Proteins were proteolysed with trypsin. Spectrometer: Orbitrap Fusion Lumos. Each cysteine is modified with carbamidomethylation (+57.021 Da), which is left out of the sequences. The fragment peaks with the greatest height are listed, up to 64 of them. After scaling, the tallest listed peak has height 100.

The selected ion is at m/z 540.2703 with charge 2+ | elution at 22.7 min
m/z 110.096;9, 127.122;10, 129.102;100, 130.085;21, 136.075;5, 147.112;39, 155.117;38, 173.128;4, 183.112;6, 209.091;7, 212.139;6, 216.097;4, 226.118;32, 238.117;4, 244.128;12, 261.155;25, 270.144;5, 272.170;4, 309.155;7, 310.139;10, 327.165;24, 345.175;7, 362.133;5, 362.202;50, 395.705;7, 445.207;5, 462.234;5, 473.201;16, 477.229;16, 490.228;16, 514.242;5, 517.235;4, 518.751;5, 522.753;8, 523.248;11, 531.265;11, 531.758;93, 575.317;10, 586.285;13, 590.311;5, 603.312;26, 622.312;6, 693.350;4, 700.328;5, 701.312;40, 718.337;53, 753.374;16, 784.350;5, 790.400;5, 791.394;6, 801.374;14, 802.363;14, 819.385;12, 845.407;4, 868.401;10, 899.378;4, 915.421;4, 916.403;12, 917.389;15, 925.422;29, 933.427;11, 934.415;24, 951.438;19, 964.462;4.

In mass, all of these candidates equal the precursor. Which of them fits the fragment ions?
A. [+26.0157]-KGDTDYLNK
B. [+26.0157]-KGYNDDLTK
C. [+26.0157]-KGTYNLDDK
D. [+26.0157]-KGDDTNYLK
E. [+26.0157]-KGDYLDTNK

Candidate E.

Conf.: strong
Matched peaks: 127.122 a_1, 129.102 y_1-H2O, 130.085 y_1-NH3, 136.075 imm. Y, 147.112 y_1, 155.117 b_1, 212.139 b_2, 216.097 int TN, 244.128 y_2-NH3, 261.155 y_2, 309.155 b_3-H2O, 310.139 b_3-NH3, 327.165 b_3, 345.175 y_3-NH3, 362.202 y_3, 462.234 a_4, 473.201 b_4-NH3, 477.229 y_4, 490.228 b_4, 531.265 prec-H2O(2+), 531.758 prec-NH3(2+), 575.317 a_5, 586.285 b_5-NH3, 590.311 y_5, 603.312 b_5, 700.328 b_6-H2O, 701.312 b_6-NH3, 718.337 b_6, 753.374 y_6, 791.394 a_7, 801.374 b_7-H2O, 802.363 b_7-NH3, 819.385 b_7, 868.401 y_7, 915.421 b_8-H2O, 916.403 b_8-NH3, 925.422 y_8, 933.427 b_8